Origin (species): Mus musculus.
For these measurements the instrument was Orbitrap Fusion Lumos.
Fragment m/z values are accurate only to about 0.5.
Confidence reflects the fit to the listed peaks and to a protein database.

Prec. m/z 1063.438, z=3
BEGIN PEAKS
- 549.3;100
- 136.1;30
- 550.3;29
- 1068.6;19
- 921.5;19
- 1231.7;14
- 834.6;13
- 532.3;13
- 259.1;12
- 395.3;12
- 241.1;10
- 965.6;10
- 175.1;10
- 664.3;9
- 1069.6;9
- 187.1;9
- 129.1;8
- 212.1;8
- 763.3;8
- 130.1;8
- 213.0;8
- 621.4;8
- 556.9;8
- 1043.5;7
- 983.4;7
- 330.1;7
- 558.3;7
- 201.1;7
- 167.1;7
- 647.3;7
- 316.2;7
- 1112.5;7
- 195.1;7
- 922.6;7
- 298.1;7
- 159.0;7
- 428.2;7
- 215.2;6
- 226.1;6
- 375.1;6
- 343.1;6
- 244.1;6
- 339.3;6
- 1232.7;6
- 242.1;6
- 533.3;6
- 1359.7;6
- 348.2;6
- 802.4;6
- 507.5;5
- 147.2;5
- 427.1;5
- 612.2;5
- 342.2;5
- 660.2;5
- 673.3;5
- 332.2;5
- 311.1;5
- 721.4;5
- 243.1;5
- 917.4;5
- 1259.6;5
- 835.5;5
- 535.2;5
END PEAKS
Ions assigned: 136.1 -> imm. Y, 159.0 -> b2, 175.1 -> y1, 395.3 -> b4, 532.3 -> y4-NH3, 533.3 -> y4-NH3 iso1, 549.3 -> y4, 550.3 -> y4 iso1, 558.3 -> b5, 647.3 -> y5-NH3, 664.3 -> y5, 673.3 -> b6, 763.3 -> y6, 802.4 -> b7, 834.6 -> y7, 835.5 -> y7 iso1, 917.4 -> b8, 921.5 -> y8, 922.6 -> y8 iso1, 1043.5 -> b10-H3PO4, 1068.6 -> y9, 1069.6 -> y9 iso1, 1231.7 -> y10, 1232.7 -> y10 iso1, 1259.6 -> b12-H3PO4, 1359.7 -> y11
Proposed sequence: SAVHYDEDS[Phospho]GSEEETLQYFSAVDPNYR [tentative, 60%]; or SAVHYDEDSGS[Phospho]EEETLQYFSAVDPNYR [speculative, 25%]; or SAVHYDEDSGSEEET[Phospho]LQYFSAVDPNYR [speculative, 15%]
Same sequence; the site is what is uncertain.
From protein: Autophagy-related protein 2 homolog B (Atg2b, Q80XK6) | Protein positions: 1007-1033 | Neutral mass: 3187.292 Da